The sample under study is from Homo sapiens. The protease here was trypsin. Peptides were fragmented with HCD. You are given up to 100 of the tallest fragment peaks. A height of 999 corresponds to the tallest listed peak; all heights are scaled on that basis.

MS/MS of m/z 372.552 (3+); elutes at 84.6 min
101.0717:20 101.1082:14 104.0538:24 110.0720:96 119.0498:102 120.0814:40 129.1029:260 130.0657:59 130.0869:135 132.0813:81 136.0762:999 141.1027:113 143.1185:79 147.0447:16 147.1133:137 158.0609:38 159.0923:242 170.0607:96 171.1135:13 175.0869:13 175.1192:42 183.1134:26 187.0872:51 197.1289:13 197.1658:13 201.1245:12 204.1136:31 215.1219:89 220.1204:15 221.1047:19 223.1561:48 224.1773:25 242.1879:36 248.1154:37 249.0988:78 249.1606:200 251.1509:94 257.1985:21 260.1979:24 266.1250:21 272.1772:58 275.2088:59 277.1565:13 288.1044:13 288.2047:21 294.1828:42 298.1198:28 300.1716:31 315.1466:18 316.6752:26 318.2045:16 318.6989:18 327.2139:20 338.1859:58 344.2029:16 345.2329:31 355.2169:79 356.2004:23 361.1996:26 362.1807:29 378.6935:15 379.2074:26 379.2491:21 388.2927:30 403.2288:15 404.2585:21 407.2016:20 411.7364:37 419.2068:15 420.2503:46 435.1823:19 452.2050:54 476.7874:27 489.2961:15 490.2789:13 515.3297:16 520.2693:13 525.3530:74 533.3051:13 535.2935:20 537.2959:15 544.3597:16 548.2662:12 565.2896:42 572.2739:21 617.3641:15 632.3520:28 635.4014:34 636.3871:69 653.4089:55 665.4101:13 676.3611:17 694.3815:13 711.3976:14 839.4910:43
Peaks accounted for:
m/z 101.0717: imm. Q
m/z 101.1082: imm. K
m/z 110.0720: imm. H
m/z 129.1029: y_1-H2O
m/z 130.0869: y_1-NH3
m/z 136.0762: imm. Y
m/z 147.1133: y_1
m/z 159.0923: imm. W
m/z 223.1561: int HL-CO
m/z 242.1879: int LK
m/z 249.1606: a_2
m/z 251.1509: int HL
m/z 257.1985: y_2-H2O
m/z 266.1250: int QH
m/z 272.1772: int LW-CO
m/z 275.2088: y_2
m/z 277.1565: b_2
m/z 300.1716: int LW
m/z 315.1466: int WQ
m/z 318.6989: y_5-NH3++
m/z 327.2139: y_5++
m/z 379.2074: int QHL
m/z 379.2491: int HLK
m/z 388.2927: y_3
m/z 411.7364: y_6-NH3++
m/z 420.2503: y_6++
m/z 452.2050: int WQH
m/z 476.7874: y_7++
m/z 525.3530: y_4
m/z 565.2896: int LWQH
m/z 636.3871: y_5-NH3
m/z 653.4089: y_5
m/z 839.4910: y_6
Rank 1: YLWQHLKK
Confidence in the match: 0.99
Runners-up: n/a
PTMs: none; Calculated monoisotopic mass: 1114.6287 Da; Matched intensity: 61%; Backbone bonds with an ion: 7 of 7; Protein's organism: Homo sapiens